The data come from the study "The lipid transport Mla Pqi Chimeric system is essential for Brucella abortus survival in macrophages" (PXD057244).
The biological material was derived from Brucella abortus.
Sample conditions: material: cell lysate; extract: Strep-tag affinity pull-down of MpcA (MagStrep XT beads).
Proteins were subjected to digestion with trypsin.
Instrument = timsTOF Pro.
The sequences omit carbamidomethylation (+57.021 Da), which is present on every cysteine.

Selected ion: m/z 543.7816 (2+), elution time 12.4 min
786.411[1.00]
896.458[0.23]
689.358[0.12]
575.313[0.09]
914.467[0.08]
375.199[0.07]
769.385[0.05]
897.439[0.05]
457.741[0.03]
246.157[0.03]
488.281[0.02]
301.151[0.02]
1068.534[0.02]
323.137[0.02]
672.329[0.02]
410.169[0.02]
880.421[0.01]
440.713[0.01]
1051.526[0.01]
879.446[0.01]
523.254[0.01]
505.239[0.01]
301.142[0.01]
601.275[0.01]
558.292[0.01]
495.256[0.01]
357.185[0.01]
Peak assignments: 786.411 (y7), 896.458 (y8-18), 689.358 (y6), 575.313 (y5), 914.467 (y8), 375.199 (y3), 769.385 (y7-17), 897.439 (y8-17), 457.741 (y8^2+), 246.157 (y2), 488.281 (y4), 301.151 (b3), 672.329 (y6-17), 558.292 (y5-17), 357.185 (y3-18)
Hits:
#1 TAQPNSLEAR, 99%
Chemical formula: C44H75N15O17
Mass error: +1.9 ppm
Matched intensity: 92%
Cleavages seen: 7 of 9
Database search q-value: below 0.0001
Residues the ladder does not order: T1-A2, A9-R10